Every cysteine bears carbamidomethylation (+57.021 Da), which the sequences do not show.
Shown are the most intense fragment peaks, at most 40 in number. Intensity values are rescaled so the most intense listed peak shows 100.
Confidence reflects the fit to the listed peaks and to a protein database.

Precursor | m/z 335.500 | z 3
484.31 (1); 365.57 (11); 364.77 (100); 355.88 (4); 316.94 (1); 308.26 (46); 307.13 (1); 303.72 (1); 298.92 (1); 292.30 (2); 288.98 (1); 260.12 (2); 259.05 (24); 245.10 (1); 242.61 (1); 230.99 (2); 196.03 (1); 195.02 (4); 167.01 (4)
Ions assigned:
364.77	y6++
230.99	y2-NH3
259.05	b2-H2O
ID: EM(ox)PFHVTK (65%); else anything else (35%)
Precursor neutral mass: 1003.478 Da

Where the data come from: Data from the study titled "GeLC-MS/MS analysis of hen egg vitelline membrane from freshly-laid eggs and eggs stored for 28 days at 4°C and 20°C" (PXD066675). Sample origin: Gallus gallus. The study asks how the proteome of the hen egg vitelline membrane changes during 28 days of egg storage at 4 °C and at 20 °C. Membranes from freshly laid eggs and from stored eggs were pooled (six pools of four eggs per condition) and analysed by label-free GeLC-MS/MS in technical triplicate. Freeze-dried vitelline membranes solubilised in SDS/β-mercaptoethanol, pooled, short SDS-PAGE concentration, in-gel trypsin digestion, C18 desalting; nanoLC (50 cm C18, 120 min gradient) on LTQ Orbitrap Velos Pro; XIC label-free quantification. The sample: strain: Lohmann Tradition laying hens; material: egg vitelline membrane; time: 28 days storage; treatment: storage at 4 °C. Protein cleavage by trypsin. Source instrument: LTQ Orbitrap Velos. Fragment m/z values are accurate only to about 0.5.